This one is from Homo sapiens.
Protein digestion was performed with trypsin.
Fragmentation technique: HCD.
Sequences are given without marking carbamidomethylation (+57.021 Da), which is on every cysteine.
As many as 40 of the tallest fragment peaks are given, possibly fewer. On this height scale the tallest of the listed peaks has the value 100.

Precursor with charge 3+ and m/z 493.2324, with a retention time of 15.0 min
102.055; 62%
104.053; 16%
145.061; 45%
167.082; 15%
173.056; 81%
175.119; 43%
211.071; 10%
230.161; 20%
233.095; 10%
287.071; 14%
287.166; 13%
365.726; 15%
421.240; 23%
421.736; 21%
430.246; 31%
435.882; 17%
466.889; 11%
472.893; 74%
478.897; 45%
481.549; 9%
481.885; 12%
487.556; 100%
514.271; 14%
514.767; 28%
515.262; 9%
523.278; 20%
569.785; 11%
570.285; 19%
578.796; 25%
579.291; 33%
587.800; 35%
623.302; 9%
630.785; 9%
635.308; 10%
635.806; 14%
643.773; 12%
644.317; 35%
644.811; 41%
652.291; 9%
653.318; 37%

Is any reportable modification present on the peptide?
Yes, this peptide has carbamylation on the N-terminus.

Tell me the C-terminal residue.
Arginine (R)

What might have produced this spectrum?
(carb)-EMEADERDRKR (secure)

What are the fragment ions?
E immonium 102.06 | M immonium 104.05 | a1 145.06 | b1 173.06 | y1 175.12 | y3(2+) 230.16 | y5(2+) 365.73 | y6-18(2+) 421.24 | y6-17(2+) 421.74 | y6(2+) 430.25 | y10(3+) 435.88 | p-17(3+) 487.56 | y8-18(2+) 514.27 | y8-17(2+) 514.77 | y8(2+) 523.28 | y9-18(2+) 578.80 | y9-17(2+) 579.29 | y9(2+) 587.80 | b10-17(2+) 643.77 | y10-18(2+) 644.32 | y10-17(2+) 644.81 | b10(2+) 652.29 | y10(2+) 653.32